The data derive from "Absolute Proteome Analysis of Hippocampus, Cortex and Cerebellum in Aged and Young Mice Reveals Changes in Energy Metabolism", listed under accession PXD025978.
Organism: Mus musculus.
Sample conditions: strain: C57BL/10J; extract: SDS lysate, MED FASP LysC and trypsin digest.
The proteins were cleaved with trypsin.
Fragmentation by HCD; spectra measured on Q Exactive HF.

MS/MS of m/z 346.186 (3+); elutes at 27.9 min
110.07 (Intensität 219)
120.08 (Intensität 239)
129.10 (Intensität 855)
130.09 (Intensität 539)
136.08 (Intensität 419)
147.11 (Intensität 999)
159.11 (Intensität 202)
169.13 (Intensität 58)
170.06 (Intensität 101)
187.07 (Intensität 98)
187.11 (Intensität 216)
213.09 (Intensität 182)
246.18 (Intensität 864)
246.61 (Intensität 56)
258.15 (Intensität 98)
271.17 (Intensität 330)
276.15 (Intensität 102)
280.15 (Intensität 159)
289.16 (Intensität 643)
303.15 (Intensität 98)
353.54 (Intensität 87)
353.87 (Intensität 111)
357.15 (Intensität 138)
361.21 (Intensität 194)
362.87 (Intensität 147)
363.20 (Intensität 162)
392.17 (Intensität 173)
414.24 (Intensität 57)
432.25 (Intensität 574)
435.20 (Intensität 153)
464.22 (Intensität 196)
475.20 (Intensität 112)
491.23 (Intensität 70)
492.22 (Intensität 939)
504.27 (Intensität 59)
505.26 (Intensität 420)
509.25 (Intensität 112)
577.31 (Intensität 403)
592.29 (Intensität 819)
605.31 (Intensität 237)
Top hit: YRDGIADVK
P(correct): 99%
Modified residues: none | Elemental formula: C45H73N13O15 | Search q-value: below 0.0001 | Protein match: Protein SGT1 homolog (Sugt1, Q9CX34) | Location: 61-69 | Species: Mus musculus | Neutral mass: 1035.536 Da | Order not shown by the fragments: Y1-D3
Peak assignments: y(1)-H2O at 129.10, y(1)-NH3 at 130.09, Imm-Y at 136.08, y(1) at 147.11, int(AD) at 187.07, y(2) at 246.18, b(4)^2+ at 246.61, b(2)-NH3 at 303.15, y(3) at 361.21, y(4) at 432.25, b(3) at 435.20, a(4) at 464.22, b(4)-NH3 at 475.20, b(4) at 492.22, a(5) at 577.31, b(5) at 605.31